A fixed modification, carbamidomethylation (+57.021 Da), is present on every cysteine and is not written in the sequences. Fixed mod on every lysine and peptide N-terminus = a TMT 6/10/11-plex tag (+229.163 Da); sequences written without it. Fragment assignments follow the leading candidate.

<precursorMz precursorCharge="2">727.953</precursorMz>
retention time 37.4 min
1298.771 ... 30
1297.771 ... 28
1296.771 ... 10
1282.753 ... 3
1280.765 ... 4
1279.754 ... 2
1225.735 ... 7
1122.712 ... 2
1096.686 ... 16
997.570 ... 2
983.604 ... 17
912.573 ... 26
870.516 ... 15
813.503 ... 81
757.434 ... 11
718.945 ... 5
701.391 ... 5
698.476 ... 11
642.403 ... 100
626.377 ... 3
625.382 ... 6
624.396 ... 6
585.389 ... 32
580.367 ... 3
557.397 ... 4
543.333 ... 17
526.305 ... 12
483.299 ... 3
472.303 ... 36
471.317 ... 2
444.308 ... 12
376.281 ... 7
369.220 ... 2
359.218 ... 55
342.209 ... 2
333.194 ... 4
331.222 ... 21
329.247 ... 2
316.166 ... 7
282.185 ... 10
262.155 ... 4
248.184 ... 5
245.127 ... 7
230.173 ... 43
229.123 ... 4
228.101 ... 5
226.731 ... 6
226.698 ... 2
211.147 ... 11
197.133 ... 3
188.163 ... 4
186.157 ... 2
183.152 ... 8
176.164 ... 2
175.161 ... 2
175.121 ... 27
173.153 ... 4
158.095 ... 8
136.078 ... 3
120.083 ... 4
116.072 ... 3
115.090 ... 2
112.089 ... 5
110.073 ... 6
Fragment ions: 112.089 Imm-R-NH3 | 158.095 y1-NH3 | 175.121 y1 | 183.152 internal-PL-CO | 197.133 internal-VP | 211.147 internal-PL | 229.123 internal-ID | 230.173 intact tag | 245.127 y2-NH3 | 262.155 y2 | 282.185 internal-PLA | 316.166 y3-NH3 | 331.222 a1 | 333.194 y3 | 342.209 internal-IID | 359.218 b1 | 369.220 internal-PLAS | 444.308 a2 | 472.303 b2 | 483.299 y9-H2O²⁺ | 526.305 y5-NH3 | 543.333 y5 | 557.397 a3 | 585.389 b3 | 624.396 y6-H2O | 642.403 y6 | 698.476 b4 | 718.945 parent-H2O²⁺ | 757.434 y7 | 813.503 b5 | 870.516 y8 | 912.573 b6 | 983.604 y9 | 1096.686 y10 | 1122.712 b8
Putative peptide: EIIIDVPLASR (prob. 0.99)
Bond coverage: 9 of 10 | Order not fixed by the main ion series: P7-L8

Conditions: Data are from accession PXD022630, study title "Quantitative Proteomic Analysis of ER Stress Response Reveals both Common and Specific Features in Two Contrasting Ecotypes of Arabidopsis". Organism: Arabidopsis thaliana. The sample: material: whole seedlings. Proteolytic enzyme: trypsin. The measurements used Q Exactive as the mass spectrometer and HCD for fragmentation.